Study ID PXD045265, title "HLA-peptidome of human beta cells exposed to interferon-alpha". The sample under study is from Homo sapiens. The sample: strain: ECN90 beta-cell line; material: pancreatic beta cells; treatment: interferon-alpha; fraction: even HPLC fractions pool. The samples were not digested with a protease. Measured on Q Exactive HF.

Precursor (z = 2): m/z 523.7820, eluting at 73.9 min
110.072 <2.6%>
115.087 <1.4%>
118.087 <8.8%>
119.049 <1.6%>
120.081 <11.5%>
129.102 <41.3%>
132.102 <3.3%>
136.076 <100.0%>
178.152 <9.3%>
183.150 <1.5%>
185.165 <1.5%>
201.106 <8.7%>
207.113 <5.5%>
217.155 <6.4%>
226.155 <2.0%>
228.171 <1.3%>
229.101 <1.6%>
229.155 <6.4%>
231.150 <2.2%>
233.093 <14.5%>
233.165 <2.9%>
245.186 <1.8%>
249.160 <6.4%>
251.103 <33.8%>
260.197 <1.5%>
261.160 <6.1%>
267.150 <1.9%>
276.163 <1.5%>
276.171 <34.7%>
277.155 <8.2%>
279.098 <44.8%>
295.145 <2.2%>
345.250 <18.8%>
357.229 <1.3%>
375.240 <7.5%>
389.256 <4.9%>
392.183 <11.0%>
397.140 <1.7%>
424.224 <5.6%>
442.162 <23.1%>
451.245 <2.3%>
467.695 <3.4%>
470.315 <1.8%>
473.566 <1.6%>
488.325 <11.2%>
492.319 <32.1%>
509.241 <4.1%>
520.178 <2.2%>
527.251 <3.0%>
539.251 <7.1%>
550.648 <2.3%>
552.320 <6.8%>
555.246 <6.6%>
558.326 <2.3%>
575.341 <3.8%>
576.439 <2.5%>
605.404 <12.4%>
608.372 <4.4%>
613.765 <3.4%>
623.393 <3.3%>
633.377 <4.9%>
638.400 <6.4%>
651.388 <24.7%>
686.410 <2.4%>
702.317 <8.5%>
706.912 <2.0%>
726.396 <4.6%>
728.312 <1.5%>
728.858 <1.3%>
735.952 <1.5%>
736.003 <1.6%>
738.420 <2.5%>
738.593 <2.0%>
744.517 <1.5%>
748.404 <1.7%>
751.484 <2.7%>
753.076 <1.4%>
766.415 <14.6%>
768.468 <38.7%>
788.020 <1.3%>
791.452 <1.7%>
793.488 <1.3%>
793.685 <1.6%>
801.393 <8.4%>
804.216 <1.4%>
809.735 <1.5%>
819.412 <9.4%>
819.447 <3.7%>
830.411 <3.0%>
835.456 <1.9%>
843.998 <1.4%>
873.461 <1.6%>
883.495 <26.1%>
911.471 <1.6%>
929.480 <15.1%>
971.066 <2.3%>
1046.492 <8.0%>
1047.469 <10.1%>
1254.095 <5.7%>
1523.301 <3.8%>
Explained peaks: 118.09 (y1 +V); 217.16 (y2 +V); 345.25 (y3 +K); 492.32 (y4 +F); 605.40 (y5 +L); 768.47 (y6 +Y); 883.50 (y7 +D); 279.10 (b2 +YD); 442.16 (b3 +Y); 555.25 (b4 +L); 702.32 (b5 +F); 830.41 (b6 +K); 929.48 (b7 +V); 911.47 (b7-H2O); 251.10 (a2); 527.25 (a4); 228.17 (internal-KV); 233.17 (internal-LF-CO); 249.16 (internal-YL-CO); 261.16 (internal-LF); 276.17 (internal-FK); 277.16 (internal-YL); 375.24 (internal-FKV); 389.26 (internal-LFK); 392.18 (internal-DYL); 424.22 (internal-YLF); 488.33 (internal-LFKV); 539.25 (internal-DYLF); 552.32 (internal-YLFK); 120.08 (immonium F); 136.08 (immonium Y)
Match: YDYLFKVV, secure, 99%
Modifications: none
Formula: C53H75N9O13
Calculated monoisotopic mass: 1045.5484 Da
Error: +1.0 ppm
Explained intensity: 63%